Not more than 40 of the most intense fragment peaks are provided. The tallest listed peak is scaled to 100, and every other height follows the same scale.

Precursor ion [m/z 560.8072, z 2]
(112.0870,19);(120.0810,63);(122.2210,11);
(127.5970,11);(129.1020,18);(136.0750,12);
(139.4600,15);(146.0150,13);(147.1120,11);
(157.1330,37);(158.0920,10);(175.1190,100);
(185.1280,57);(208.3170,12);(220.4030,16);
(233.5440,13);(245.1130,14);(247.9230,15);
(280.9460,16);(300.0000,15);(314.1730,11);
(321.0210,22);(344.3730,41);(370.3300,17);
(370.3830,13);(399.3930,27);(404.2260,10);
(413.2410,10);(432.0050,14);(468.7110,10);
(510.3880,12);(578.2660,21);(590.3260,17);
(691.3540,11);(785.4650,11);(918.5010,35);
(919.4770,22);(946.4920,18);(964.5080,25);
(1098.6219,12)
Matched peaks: none
Putative IDs: not identified

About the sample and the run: A multicistronic plasmid carrying several genes relevant to a synthetic cell, forming a partial minimal genome, was expressed in the recombinant PURE cell-free system. The sample: material: cell-free expression reaction (PURE system); time: 16 h at 37 °C; extract: tryptic digest. The proteins were cleaved with trypsin. Spectra from Q Exactive.